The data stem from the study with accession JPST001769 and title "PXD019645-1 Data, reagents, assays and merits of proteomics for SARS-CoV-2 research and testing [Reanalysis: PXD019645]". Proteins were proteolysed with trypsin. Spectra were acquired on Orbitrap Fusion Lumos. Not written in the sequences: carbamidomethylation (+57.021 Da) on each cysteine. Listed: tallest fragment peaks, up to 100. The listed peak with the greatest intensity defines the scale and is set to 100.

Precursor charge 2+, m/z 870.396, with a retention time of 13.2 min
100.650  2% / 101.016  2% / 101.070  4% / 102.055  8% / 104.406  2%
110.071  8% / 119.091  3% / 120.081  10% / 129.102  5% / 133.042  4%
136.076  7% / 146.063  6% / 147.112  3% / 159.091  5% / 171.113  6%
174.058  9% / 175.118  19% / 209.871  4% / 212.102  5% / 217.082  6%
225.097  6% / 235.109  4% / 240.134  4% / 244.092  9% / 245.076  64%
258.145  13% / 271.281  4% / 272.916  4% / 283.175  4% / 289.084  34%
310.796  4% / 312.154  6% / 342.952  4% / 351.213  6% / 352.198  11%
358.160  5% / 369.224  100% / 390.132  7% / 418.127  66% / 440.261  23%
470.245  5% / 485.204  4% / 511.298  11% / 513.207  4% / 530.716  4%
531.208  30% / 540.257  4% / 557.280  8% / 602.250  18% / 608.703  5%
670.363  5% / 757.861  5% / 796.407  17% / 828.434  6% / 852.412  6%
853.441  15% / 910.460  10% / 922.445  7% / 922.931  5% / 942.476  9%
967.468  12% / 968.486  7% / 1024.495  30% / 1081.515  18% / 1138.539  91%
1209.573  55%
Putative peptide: [Acetyl]-MDELAGGGGGGPGMAAPPR, confident, 99%
Modified residues: acetylation on the N-terminus
Theoretical neutral mass: 1738.7767 Da
Cleavages seen: 15 of 18
Precursor neutral mass: 1738.777 Da
Peak identities: 175.118 y1+ | 369.224 y3+ | 440.261 y4+ | 511.298 y5+ | 796.407 y8+ | 853.441 y9+ | 910.460 y10+ | 967.468 y11+ | 1024.495 y12+ | 1081.515 y13+ | 1138.539 y14+ | 1209.573 y15+ | 174.058 b1+ | 289.084 b2+ | 418.127 b3+ | 531.208 b4+ | 602.250 b5+ | 351.213 y3-H2O+ | 352.198 y3-NH3+ | 146.063 a1+ | 390.132 a3+ | 212.102 int. GGP | 217.082 int. DE-CO | 240.134 int. AAP | 245.076 int. DE | 358.160 int. DEL | 102.055 Imm-E